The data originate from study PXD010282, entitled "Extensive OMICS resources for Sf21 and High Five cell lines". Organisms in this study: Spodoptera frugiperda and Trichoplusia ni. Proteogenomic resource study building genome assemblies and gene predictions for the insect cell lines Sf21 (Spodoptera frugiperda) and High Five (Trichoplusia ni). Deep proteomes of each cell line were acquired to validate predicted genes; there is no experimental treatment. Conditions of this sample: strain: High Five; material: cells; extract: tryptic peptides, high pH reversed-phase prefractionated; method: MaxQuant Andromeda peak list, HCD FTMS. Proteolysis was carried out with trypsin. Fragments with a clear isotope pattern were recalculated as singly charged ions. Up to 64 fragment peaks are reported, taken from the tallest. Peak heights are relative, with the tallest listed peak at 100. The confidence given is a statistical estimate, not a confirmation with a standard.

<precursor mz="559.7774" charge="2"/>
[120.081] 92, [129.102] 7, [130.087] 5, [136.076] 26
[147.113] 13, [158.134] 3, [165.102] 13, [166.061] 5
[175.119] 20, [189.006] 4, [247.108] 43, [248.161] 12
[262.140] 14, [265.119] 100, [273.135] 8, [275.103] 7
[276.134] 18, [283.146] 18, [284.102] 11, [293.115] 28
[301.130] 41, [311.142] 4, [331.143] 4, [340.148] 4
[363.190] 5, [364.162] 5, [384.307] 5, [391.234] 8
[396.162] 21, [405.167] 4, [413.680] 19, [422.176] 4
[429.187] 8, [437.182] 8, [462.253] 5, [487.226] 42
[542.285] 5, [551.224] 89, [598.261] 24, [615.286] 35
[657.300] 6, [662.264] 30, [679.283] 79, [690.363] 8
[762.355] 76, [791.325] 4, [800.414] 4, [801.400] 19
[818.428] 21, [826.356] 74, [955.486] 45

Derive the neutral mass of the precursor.
It is 1117.540 Da, since (m/z − 1.00728) × 2 gives that value.

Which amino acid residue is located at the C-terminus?
Lysine, symbol K.

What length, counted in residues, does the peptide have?
Length: 9 residues.

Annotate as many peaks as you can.
147.113: y1+
262.140: y2+
363.190: y3+
462.253: y4+
690.363: y6+
818.428: y7+
955.486: y8+
301.130: b2+
429.187: b3+
657.300: b5+
129.102: y1-H2O+
130.087: y1-NH3+
800.414: y7-H2O+
801.400: y7-NH3+
273.135: a2+
136.076: Y immonium

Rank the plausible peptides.
YHQLDVTDK (confidence 99%)